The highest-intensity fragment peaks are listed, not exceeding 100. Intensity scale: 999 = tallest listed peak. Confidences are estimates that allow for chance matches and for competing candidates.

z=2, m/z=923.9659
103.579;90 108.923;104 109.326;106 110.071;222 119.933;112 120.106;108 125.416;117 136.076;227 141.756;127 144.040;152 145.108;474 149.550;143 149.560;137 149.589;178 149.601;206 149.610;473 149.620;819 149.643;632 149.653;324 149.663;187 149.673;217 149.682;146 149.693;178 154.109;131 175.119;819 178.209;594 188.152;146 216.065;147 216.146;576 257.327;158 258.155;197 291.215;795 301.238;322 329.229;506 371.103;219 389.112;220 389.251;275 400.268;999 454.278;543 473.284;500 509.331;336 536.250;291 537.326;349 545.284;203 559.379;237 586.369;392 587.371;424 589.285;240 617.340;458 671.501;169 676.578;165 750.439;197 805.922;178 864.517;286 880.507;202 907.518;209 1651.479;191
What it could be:
  [+144.1021]-AIAHYEQSADYYK[+144.1021] [0.99]
Modifications: an iTRAQ 4-plex tag on the N-terminus and an iTRAQ 4-plex tag on K13; Molecular formula: C79[13C]6H123N19[15N]2O25; Share of listed intensity explained: 35%; Bonds covered: 7 of 12; Neutral mass: 1845.917 Da
Interpreted peaks:
m/z 110.071: H immonium
m/z 136.076: Y immonium
m/z 145.108: intact tag
m/z 188.152: a1
m/z 216.146: b1
m/z 291.215: y1
m/z 301.238: a2
m/z 329.229: b2
m/z 400.268: b3
m/z 454.278: y2
m/z 509.331: a4
m/z 537.326: b4
m/z 617.340: y3

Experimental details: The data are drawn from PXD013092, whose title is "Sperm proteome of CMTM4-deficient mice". Organism of origin: Mus musculus. Experimental condition: material: sperm; itraq mix: Cmtm4 knockout and wild type. Proteins were cut into peptides with trypsin. Tandem mass spectra were obtained on Q Exactive.